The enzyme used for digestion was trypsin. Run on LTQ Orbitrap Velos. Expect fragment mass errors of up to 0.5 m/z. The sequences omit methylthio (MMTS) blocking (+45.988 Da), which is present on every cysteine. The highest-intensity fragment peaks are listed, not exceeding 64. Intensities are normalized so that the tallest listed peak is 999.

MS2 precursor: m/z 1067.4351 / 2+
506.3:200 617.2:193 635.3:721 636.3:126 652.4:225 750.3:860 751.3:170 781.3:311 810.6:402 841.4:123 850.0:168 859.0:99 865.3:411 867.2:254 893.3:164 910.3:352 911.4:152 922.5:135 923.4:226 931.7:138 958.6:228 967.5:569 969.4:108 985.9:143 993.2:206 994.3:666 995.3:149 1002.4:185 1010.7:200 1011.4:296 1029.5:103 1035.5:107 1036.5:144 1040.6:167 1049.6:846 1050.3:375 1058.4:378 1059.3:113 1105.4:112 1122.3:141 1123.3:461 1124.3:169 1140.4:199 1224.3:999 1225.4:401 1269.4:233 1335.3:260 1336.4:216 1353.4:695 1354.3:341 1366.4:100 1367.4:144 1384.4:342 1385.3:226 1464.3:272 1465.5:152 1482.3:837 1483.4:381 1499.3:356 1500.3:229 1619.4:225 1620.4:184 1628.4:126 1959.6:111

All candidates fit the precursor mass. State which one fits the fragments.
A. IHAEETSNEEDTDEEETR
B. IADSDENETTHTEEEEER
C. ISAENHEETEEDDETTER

C
b and y ions that find a matching peak: 9 for A, 3 for B and 25 for C.

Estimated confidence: 99%
Interpreted peaks: 506.3: y4, 635.3: y5, 750.3: y6, 865.3: y7, 994.3: y8, 1123.3: y9, 1224.3: y10, 1353.4: y11, 1482.3: y12, 1619.4: y13, 810.6: y13++, 867.2: y14++, 931.7: y15++, 967.5: y16++, 1010.7: y17++, 652.4: b6, 781.3: b7, 910.3: b8, 1011.4: b9, 1140.4: b10, 1269.4: b11, 1384.4: b12, 1499.3: b13, 1628.4: b14, 1959.6: b17, 617.2: y5-H2O, 1335.3: y11-H2O, 893.3: b8-NH3, 993.2: b9-H2O, 1122.3: b10-H2O, 1366.4: b12-H2O, 1367.4: b12-NH3, 1058.4: precursor-H2O++, 636.3: y5 M+1, 751.3: y6 M+1, 911.4: b8 M+1, 995.3: y8 M+1, 1124.3: y9 M+1, 1225.4: y10 M+1, 1336.4: y11-H2O M+1, 1354.3: y11 M+1, 1385.3: b12 M+1, 1483.4: y12 M+1, 1500.3: b13 M+1, 1620.4: y13 M+1